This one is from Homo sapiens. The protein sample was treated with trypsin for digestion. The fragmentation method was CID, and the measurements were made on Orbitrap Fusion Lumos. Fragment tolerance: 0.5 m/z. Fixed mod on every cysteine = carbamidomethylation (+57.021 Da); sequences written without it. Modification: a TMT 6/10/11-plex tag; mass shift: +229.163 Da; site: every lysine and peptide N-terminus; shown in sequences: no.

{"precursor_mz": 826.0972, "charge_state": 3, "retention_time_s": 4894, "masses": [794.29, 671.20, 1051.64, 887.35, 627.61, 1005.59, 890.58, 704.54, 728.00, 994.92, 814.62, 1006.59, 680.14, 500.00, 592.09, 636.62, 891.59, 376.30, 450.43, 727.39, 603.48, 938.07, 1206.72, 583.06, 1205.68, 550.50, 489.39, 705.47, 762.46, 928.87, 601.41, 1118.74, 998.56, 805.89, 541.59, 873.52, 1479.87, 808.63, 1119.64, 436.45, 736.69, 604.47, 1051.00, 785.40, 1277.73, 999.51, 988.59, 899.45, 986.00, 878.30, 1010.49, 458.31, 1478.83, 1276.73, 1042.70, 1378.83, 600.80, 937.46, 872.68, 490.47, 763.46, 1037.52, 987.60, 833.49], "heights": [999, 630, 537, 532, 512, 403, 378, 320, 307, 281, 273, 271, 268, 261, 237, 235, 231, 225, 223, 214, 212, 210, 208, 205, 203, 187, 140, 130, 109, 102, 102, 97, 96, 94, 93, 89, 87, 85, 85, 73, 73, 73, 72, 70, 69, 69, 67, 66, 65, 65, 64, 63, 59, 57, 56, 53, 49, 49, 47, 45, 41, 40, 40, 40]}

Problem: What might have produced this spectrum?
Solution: LDGSCHVTTASLDGETNLK - 99%

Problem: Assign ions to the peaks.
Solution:
m/z 376.30: y1
m/z 489.39: y2
m/z 603.48: y3
m/z 704.54: y4
m/z 833.49: y5
m/z 890.58: y6
m/z 1005.59: y7
m/z 1118.74: y8
m/z 1205.68: y9
m/z 1276.73: y10
m/z 1478.83: y12
m/z 458.31: b2
m/z 762.46: b5
m/z 899.45: b6
m/z 450.43: b6(2+)
m/z 998.56: b7
m/z 500.00: b7(2+)
m/z 550.50: b8(2+)
m/z 600.80: b9(2+)
m/z 636.62: b10(2+)
m/z 680.14: b11(2+)
m/z 736.69: b12(2+)
m/z 794.29: b13(2+)
m/z 887.35: b15(2+)
m/z 937.46: b16(2+)
m/z 994.92: b17(2+)
m/z 1051.00: b18(2+)
m/z 872.68: y6-H2O
m/z 873.52: y6-NH3
m/z 987.60: y7-H2O
m/z 988.59: y7-NH3
m/z 592.09: b9-H2O(2+)
m/z 627.61: b10-H2O(2+)
m/z 727.39: b12-H2O(2+)
m/z 490.47: y2 M+1
m/z 604.47: y3 M+1
m/z 705.47: y4 M+1
m/z 763.46: b5 M+1
m/z 891.59: y6 M+1
m/z 999.51: b7 M+1
m/z 1006.59: y7 M+1
m/z 1119.64: y8 M+1